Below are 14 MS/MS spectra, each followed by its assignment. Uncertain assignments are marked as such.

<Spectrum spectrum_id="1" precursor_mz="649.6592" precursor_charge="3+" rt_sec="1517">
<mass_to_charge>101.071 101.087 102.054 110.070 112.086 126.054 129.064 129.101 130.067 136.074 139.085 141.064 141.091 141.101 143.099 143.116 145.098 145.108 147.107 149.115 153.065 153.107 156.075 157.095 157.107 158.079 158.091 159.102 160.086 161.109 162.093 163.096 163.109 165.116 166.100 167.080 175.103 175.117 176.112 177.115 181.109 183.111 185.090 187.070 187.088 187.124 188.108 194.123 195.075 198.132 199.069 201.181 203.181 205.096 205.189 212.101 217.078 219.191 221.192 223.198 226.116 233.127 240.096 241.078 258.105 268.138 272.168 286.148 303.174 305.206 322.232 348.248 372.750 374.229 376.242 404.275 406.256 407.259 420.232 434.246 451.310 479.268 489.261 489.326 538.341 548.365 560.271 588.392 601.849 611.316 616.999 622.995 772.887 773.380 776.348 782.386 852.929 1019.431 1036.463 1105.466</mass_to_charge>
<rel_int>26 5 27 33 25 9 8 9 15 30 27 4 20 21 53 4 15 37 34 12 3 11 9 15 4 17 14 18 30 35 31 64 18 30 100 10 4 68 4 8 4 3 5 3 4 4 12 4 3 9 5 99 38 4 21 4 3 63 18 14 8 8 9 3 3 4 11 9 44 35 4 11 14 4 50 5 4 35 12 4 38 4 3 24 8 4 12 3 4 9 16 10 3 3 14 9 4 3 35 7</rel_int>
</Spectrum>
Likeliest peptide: (+304.21)-AIVRS(+79.97)PYSEQEQR 0.99
Modifications: an iTRAQ 8-plex tag on the N-terminus and phosphorylation on S5; Calculated monoisotopic mass: 1945.9566 Da; Backbone bonds with an ion: 9 of 12; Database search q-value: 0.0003; Order not shown by the fragments: P6-Y7, S8-E9, Q10-E11
Fragment assignments: y1 at 175.12 | y2 at 303.17 | y4 at 560.27 | y6 at 776.35 | y8 at 1036.46 | b1 at 376.24 | b2 at 489.33 | b3 at 588.39 | b4++ at 372.75 | y1-H2O at 157.11 | y1-NH3 at 158.09 | y2-NH3 at 286.15 | y8-NH3 at 1019.43 | y9-H3PO4 at 1105.47 | b5-H3PO4++ at 407.26 | a1 at 348.25 | precursor-H3PO4+++ at 617.00 | immonium Q at 101.07 | immonium E at 102.05 | immonium R-NH3 at 112.09 | immonium Y at 136.07 | whole tag at 305.21

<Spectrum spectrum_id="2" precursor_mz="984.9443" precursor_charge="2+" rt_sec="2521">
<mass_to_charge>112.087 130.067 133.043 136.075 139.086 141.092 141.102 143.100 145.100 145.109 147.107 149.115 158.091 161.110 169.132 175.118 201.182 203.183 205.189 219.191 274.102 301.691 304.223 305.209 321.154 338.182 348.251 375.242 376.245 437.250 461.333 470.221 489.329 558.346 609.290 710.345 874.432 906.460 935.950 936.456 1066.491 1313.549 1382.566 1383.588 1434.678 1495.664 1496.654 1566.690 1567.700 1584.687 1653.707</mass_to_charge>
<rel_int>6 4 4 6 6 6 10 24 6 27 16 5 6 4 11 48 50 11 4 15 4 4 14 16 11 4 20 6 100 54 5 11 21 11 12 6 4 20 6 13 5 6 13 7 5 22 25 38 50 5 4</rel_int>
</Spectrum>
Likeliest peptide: (+304.21)-ALS(+79.97)SC(+57.02)C(+57.02)PVTGDVYR 0.95
Modifications: an iTRAQ 8-plex tag on the N-terminus, phosphorylation on S3, carbamidomethylation on C5 and carbamidomethylation on C6; Calculated monoisotopic mass: 1967.8789 Da; Backbone bonds with an ion: 10 of 13; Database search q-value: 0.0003; Order not shown by the fragments: S4-C5, P7-V8, G10-D11
Fragment assignments: y1 at 175.12 | y2 at 338.18 | y3 at 437.25 | y5 at 609.29 | y6 at 710.35 | y8 at 906.46 | y9 at 1066.49 | y11 at 1313.55 | b1 at 376.25 | b2 at 489.33 | y1-NH3 at 158.09 | y2-NH3 at 321.15 | y12-H3PO4 at 1382.57 | y13-H3PO4 at 1495.66 | b3-H3PO4 at 558.35 | b11-H3PO4 at 1434.68 | a1 at 348.25 | a2 at 461.33 | precursor-H3PO4++ at 935.95 | internal TGD at 274.10 | internal PVTGD at 470.22 | immonium R-NH3 at 112.09 | immonium C(cam) at 133.04 | immonium Y at 136.08 | whole tag at 305.21 | precursor-H3PO4++ 13C at 936.46

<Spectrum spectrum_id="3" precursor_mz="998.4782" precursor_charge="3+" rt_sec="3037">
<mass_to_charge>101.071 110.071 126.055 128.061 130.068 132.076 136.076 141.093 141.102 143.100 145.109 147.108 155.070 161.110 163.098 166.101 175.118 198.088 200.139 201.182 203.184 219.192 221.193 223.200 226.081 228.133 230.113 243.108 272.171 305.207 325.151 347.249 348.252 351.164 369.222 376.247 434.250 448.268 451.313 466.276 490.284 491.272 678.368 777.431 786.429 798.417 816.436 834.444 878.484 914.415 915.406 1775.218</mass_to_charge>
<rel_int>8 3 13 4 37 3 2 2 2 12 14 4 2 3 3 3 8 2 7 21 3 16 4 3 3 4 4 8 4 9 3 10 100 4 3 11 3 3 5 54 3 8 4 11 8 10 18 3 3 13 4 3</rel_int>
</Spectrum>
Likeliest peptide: (+304.21)-ANSTVTQNQVNLFNEDPPSS(+79.97)PPPR 0.80; or (+304.21)-ANSTVTQNQVNLFNEDPPS(+79.97)SPPPR 0.05
Too few site-determining ions to place the modification firmly.
Fragment assignments under the best match: y1 at 175.12 | y2 at 272.17 | y3 at 369.22 | y4 at 466.28 | y8 at 914.42 | b1 at 376.25 | b2 at 490.28 | b4 at 678.37 | b5 at 777.43 | b6 at 878.48 | y4-H2O at 448.27 | y8-H3PO4 at 816.44 | a1 at 348.25 | internal QV-CO at 200.14 | internal QV at 228.13 | internal TQ at 230.11 | internal QN at 243.11 | immonium Q at 101.07

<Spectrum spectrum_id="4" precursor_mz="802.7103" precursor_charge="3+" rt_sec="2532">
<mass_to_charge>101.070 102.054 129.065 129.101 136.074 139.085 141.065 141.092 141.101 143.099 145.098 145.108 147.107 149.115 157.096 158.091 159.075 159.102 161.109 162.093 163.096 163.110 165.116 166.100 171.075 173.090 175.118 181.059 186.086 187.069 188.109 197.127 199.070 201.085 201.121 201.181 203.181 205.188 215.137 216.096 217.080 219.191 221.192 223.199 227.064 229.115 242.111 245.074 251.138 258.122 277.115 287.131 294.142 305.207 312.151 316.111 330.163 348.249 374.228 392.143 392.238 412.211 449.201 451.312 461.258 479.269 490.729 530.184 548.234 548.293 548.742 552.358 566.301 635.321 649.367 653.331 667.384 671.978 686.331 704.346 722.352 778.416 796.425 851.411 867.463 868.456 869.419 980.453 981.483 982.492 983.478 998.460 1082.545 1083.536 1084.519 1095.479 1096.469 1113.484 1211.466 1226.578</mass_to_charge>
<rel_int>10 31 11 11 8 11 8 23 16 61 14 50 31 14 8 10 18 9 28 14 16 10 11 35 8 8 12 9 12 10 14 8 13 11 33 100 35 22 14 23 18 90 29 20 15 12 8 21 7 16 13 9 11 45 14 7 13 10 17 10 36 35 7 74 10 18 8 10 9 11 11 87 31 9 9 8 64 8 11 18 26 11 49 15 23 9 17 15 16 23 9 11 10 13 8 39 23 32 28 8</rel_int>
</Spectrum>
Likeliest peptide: (+304.21)-SSSSS(+79.97)FEDLTNAEDTK(+304.21) 0.95; or (+304.21)-SSSS(+79.97)SFEDLTNAEDTK(+304.21) 0.05
Too few site-determining ions to place the modification firmly.
Modifications: an iTRAQ 8-plex tag on the N-terminus, phosphorylation on S5 and an iTRAQ 8-plex tag on K16; Calculated monoisotopic mass: 2405.1097 Da; Backbone bonds with an ion: 11 of 15; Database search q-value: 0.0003; Order not shown by the fragments: S5-D8, T10-N11
Fragment assignments under the best match: y1 at 451.31 | y2 at 552.36 | y3 at 667.38 | y4 at 796.43 | y5 at 867.46 | y7 at 1082.55 | b1 at 392.24 | b2 at 479.27 | b3 at 566.30 | b4 at 653.33 | b8 at 1211.47 | y3-H2O at 649.37 | y4-H2O at 778.42 | b2-H2O at 461.26 | b3-H2O at 548.29 | b4-H2O at 635.32 | b5-H3PO4 at 722.35 | b6-H3PO4 at 869.42 | b7-H3PO4 at 998.46 | b8-H3PO4 at 1113.48 | internal TNA at 287.13 | internal DLT-H2O at 312.15 | internal AED at 316.11 | internal DLT at 330.16 | internal FED at 392.14 | immonium E at 102.05 | whole tag at 305.21

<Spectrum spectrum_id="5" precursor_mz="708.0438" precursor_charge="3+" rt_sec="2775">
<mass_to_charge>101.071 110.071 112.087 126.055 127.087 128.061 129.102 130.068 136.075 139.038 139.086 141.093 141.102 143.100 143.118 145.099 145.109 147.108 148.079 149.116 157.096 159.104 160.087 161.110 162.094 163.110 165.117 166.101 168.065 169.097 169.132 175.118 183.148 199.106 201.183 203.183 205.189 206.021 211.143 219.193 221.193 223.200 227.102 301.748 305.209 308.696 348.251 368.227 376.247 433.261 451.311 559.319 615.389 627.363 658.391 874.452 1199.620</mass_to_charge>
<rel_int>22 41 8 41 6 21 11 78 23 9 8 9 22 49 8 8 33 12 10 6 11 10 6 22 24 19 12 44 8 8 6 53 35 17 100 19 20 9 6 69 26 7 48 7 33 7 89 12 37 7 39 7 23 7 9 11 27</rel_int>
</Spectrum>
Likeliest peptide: (+304.21)-ART(+79.97)PIPEVSEVSSPIR 0.90
Modifications: an iTRAQ 8-plex tag on the N-terminus and phosphorylation on T3; Calculated monoisotopic mass: 2121.1138 Da; Backbone bonds with an ion: 6 of 15; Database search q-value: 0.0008; Order not shown by the fragments: R2-I5, P6-V8, S9-E10, S12-I15
Fragment assignments: y1 at 175.12 | y5 at 559.32 | y6 at 658.39 | y8 at 874.45 | y11 at 1199.62 | b1 at 376.25 | y3-NH3 at 368.23 | b3-H3PO4 at 615.39 | a1 at 348.25 | immonium R-NH3 at 112.09 | whole tag at 305.21

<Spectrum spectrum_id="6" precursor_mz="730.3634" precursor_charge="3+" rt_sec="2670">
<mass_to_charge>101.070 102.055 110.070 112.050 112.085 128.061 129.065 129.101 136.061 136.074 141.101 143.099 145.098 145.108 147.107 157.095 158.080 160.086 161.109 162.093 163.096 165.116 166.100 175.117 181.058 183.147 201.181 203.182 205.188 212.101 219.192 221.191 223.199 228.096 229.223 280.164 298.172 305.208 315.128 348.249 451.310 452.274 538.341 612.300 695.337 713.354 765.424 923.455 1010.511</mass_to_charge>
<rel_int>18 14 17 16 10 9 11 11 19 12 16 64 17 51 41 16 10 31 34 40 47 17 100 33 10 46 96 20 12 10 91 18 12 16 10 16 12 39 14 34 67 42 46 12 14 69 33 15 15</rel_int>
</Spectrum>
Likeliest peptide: (+304.21)-FC(+57.02)TPLSSGTAGS(+79.97)TSK(+304.21) 0.60; or (+304.21)-FC(+57.02)TPLSSGTAGST(+79.97)SK(+304.21) 0.25
Too few site-determining ions to place the modification firmly.
Fragment assignments under the best match: y1 at 451.31 | y2 at 538.34 | b1 at 452.27 | b2 at 612.30 | b6 at 1010.51 | y5-H3PO4 at 765.42 | b3-H2O at 695.34 | whole tag at 305.21

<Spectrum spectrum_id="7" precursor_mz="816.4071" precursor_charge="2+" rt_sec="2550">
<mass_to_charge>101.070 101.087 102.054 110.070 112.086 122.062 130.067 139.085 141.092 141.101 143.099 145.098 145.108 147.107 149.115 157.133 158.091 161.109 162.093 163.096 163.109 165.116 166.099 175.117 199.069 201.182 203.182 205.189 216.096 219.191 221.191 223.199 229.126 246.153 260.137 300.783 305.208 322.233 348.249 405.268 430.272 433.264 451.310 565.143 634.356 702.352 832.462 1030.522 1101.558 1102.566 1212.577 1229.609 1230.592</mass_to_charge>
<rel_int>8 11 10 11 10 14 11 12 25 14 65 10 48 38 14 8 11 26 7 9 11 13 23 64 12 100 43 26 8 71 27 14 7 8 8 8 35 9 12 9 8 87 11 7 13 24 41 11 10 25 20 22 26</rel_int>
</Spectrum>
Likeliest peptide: (+304.21)-QAES(+79.97)PTGFALAR 0.99
Modifications: an iTRAQ 8-plex tag on the N-terminus and phosphorylation on S4; Calculated monoisotopic mass: 1630.8023 Da; Backbone bonds with an ion: 6 of 11; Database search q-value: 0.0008; Order not shown by the fragments: A2-S4, P5-T6, G7-F8, A9-L10
Fragment assignments: y1 at 175.12 | y2 at 246.15 | y4 at 430.27 | y6 at 634.36 | y8 at 832.46 | b1 at 433.26 | y1-NH3 at 158.09 | y2-NH3 at 229.13 | y10-H3PO4 at 1030.52 | y11-H3PO4 at 1101.56 | b4-H3PO4 at 702.35 | a1 at 405.27 | immonium Q at 101.07 | immonium E at 102.05 | immonium R-NH3 at 112.09 | whole tag at 305.21

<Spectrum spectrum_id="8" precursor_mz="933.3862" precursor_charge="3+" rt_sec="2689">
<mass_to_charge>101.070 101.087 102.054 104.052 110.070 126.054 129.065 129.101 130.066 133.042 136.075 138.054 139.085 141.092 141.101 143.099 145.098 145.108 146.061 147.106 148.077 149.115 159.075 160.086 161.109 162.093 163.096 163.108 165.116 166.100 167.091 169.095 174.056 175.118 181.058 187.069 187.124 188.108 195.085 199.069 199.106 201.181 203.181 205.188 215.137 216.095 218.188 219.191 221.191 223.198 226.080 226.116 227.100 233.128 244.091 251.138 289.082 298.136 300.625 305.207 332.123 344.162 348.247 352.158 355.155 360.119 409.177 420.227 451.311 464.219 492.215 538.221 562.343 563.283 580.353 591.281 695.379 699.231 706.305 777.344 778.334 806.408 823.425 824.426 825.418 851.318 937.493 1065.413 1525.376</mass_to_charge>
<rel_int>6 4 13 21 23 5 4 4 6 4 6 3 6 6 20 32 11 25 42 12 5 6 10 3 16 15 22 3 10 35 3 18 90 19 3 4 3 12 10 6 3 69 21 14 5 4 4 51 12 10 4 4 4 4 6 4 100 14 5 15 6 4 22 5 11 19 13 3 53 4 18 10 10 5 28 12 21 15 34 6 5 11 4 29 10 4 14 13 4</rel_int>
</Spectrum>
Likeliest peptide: (+42.01)-MDAPAEGHVDPES(+79.97)C(+57.02)NEIEDEK(+304.21) 0.90
Modifications: acetylation on the N-terminus, phosphorylation on S13, carbamidomethylation on C14 and an iTRAQ 8-plex tag on K21; Calculated monoisotopic mass: 2797.1403 Da; Backbone bonds with an ion: 10 of 20; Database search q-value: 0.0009; Order not shown by the fragments: P4-H8, V9-D10, P11-E16
Fragment assignments: y1 at 451.31 | y2 at 580.35 | y3 at 695.38 | y4 at 824.43 | y5 at 937.49 | b1 at 174.06 | b2 at 289.08 | b3 at 360.12 | b8 at 851.32 | b10 at 1065.41 | y2-H2O at 562.34 | y4-H2O at 806.41 | a1 at 146.06 | a3 at 332.12 | internal PAE at 298.14 | internal HVD at 352.16 | internal DAPA at 355.16 | internal GHVD at 409.18 | internal PAEGH at 492.22 | internal PAEGHV at 591.28 | immonium E at 102.05 | immonium M at 104.05 | immonium H at 110.07 | immonium C(cam) at 133.04 | whole tag at 305.21

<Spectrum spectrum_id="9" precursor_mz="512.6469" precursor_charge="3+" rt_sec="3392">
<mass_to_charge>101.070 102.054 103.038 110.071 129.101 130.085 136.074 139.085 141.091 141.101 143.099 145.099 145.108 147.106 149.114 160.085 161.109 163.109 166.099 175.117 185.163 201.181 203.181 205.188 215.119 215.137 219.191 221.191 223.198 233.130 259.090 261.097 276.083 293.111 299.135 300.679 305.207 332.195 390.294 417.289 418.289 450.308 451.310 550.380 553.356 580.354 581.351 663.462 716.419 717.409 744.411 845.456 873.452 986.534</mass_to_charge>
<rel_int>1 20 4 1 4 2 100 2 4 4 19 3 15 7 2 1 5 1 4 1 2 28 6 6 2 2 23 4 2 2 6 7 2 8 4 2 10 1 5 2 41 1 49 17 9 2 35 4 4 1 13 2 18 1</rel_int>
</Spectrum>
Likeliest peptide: (+304.21)-LYYELVK(+304.21) 0.99
Modifications: an iTRAQ 8-plex tag on the N-terminus and an iTRAQ 8-plex tag on K7; Calculated monoisotopic mass: 1534.9220 Da; Backbone bonds with an ion: 6 of 6; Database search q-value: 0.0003; Order not shown by the fragments: none
Fragment assignments: y1 at 451.31 | y2 at 550.38 | y3 at 663.46 | b1 at 418.29 | b2 at 581.35 | b3 at 744.41 | b4 at 873.45 | b5 at 986.53 | a1 at 390.29 | a2 at 553.36 | a3 at 716.42 | a4 at 845.46 | internal YE at 293.11 | immonium E at 102.05 | immonium Y at 136.07 | whole tag at 305.21

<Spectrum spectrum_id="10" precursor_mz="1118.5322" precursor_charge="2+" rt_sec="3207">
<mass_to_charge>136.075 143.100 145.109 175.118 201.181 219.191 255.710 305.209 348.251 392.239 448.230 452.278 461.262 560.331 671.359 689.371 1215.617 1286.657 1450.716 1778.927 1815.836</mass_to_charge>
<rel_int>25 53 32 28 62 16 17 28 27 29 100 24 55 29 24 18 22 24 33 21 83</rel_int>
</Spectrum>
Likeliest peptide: (+304.21)-SS(+79.97)VEYAGPAVNTIDLC(+57.02)R 0.90; or (+304.21)-S(+79.97)SVEYAGPAVNTIDLC(+57.02)R 0.05
Too few site-determining ions to place the modification firmly.
Modifications: an iTRAQ 8-plex tag on the N-terminus, phosphorylation on S2 and carbamidomethylation on C16; Calculated monoisotopic mass: 2235.0550 Da; Backbone bonds with an ion: 5 of 16; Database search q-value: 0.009; Order not shown by the fragments: S2-Y5, G7-D14, L15-C16
Fragment assignments under the best match: y1 at 175.12 | y3 at 448.23 | y11 at 1215.62 | y12 at 1286.66 | b1 at 392.24 | b2-H3PO4 at 461.26 | b3-H3PO4 at 560.33 | b4-H3PO4 at 689.37 | immonium Y at 136.08 | whole tag at 305.21

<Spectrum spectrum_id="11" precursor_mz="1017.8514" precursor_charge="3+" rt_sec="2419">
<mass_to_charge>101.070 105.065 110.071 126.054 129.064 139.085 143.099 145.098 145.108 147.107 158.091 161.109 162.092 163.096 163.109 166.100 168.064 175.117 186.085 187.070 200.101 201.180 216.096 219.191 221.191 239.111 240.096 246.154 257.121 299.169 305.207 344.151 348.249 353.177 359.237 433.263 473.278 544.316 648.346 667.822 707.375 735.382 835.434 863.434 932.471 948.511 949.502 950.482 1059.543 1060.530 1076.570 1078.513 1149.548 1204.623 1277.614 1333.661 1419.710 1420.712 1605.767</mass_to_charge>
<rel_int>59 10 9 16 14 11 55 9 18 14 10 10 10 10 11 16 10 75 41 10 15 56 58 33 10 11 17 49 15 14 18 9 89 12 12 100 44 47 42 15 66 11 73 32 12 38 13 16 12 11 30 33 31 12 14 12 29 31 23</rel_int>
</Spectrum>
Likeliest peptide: (+304.21)-QSQSQSQAQGLGQSQQQIQYANIAR 0.99
Modifications: an iTRAQ 8-plex tag on the N-terminus; Calculated monoisotopic mass: 3050.5436 Da; Backbone bonds with an ion: 19 of 24; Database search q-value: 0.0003; Order not shown by the fragments: S2-Q3, G10-Q13, S14-Q15
Fragment assignments: y1 at 175.12 | y2 at 246.15 | y3 at 359.24 | y4 at 473.28 | y5 at 544.32 | y6 at 707.38 | y7 at 835.43 | y8 at 948.51 | y9 at 1076.57 | y10 at 1204.62 | y12 at 1419.71 | b1 at 433.26 | b3 at 648.35 | b4 at 735.38 | b5 at 863.43 | b6 at 950.48 | b7 at 1078.51 | b8 at 1149.55 | b9 at 1277.61 | y1-NH3 at 158.09 | y9-NH3 at 1059.54 | b6-H2O at 932.47 | b7-H2O at 1060.53 | internal QG at 186.09 | internal QA at 200.10 | internal SQ at 216.10 | internal QQ at 257.12 | internal QGL at 299.17 | internal QSQ at 344.15 | immonium Q at 101.07 | whole tag at 305.21 | y12 13C at 1420.71

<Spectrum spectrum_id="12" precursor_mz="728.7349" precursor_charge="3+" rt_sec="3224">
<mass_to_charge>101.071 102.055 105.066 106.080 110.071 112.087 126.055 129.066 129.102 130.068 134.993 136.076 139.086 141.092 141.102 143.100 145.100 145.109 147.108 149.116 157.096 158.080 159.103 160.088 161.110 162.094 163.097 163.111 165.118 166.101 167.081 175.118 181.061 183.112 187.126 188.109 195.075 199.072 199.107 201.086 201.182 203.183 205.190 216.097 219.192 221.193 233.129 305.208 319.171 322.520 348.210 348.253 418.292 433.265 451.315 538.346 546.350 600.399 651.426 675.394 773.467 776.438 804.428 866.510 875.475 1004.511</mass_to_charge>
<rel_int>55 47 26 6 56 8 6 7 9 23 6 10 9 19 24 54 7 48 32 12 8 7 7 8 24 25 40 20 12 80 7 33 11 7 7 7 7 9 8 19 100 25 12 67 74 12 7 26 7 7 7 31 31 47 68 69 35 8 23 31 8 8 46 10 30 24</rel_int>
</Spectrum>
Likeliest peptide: (+304.21)-QLEEAESQVSQLSK(+304.21) 0.99
Modifications: an iTRAQ 8-plex tag on the N-terminus and an iTRAQ 8-plex tag on K14; Calculated monoisotopic mass: 2183.1895 Da; Backbone bonds with an ion: 10 of 13; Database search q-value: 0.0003; Order not shown by the fragments: S7-V9, S10-Q11
Fragment assignments: y1 at 451.32 | y2 at 538.35 | y3 at 651.43 | y5 at 866.51 | b1 at 433.27 | b2 at 546.35 | b3 at 675.39 | b4 at 804.43 | b5 at 875.48 | b6 at 1004.51 | a4 at 776.44 | immonium Q at 101.07 | immonium E at 102.06 | whole tag at 305.21

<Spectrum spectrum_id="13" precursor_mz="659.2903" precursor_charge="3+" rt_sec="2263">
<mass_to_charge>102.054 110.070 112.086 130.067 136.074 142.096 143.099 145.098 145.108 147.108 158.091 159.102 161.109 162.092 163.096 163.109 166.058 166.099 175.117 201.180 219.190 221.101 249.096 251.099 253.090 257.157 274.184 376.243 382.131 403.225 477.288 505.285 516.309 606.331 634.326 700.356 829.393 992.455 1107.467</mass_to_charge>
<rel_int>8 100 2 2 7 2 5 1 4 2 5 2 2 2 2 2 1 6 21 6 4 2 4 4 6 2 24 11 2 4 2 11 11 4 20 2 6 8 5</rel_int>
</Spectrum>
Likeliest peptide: (+304.21)-AEEHDYES(+79.97)DLEVR 0.99
Modifications: an iTRAQ 8-plex tag on the N-terminus and phosphorylation on S8; Calculated monoisotopic mass: 1974.8515 Da; Backbone bonds with an ion: 7 of 12; Order not shown by the fragments: H4-D9
Fragment assignments: y1 at 175.12 | y2 at 274.18 | y3 at 403.23 | y4 at 516.31 | b1 at 376.24 | b2 at 505.29 | b3 at 634.33 | y1-NH3 at 158.09 | y2-NH3 at 257.16 | y6-H3PO4 at 700.36 | y7-H3PO4 at 829.39 | y8-H3PO4 at 992.46 | y9-H3PO4 at 1107.47 | a2 at 477.29 | a3 at 606.33 | internal HD at 253.09 | internal EHD at 382.13 | immonium E at 102.05 | immonium H at 110.07 | immonium R-NH3 at 112.09 | immonium Y at 136.07

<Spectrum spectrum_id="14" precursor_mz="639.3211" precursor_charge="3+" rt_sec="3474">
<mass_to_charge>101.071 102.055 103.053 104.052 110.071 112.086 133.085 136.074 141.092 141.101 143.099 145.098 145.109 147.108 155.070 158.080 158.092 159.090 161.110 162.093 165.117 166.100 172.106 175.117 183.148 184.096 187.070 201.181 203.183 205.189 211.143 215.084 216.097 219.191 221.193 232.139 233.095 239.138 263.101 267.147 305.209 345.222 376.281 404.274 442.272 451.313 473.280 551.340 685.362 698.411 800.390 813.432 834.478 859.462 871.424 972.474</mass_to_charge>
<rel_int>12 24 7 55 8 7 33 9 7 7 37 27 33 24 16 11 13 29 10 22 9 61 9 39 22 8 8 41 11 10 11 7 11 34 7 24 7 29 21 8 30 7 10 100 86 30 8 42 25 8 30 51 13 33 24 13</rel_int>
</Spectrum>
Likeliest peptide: (+304.21)-VFFDMTADNEPLGR 0.99
Modifications: an iTRAQ 8-plex tag on the N-terminus; Calculated monoisotopic mass: 1914.9453 Da; Backbone bonds with an ion: 12 of 13; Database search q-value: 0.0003; Order not shown by the fragments: N9-E10
Fragment assignments: y1 at 175.12 | y2 at 232.14 | y3 at 345.22 | y4 at 442.27 | y6 at 685.36 | y7 at 800.39 | y8 at 871.42 | y9 at 972.47 | b1 at 404.27 | b2 at 551.34 | b3 at 698.41 | b4 at 813.43 | y1-NH3 at 158.09 | a1 at 376.28 | internal PL-CO at 183.15 | internal AD at 187.07 | internal PL at 211.14 | internal MT-H2O at 215.08 | internal MT at 233.10 | internal FD at 263.10 | immonium E at 102.06 | immonium M at 104.05 | immonium R-NH3 at 112.09 | whole tag at 305.21

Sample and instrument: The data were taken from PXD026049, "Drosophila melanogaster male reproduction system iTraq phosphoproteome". The sample was obtained from Drosophila melanogaster. The study asks how Wolbachia (wMel) infection changes the phosphoproteome of the male reproductive system of Drosophila melanogaster, in relation to spermatogenesis. Male reproductive systems from Wolbachia-infected flies and uninfected (Wolbachia-free) flies were compared in three biological replicates each using iTRAQ labelling and phosphopeptide enrichment. Conditions of this sample: material: male reproductive system (testis, accessory gland, ejaculatory duct, ejaculatory bulb); extract: TiO2 phosphopeptide enrichment; mixed conditions: Wolbachia wMel-infected and uninfected males, 3 replicates each. Digestion: trypsin. Fragmentation: HCD; instrument: Q Exactive HF.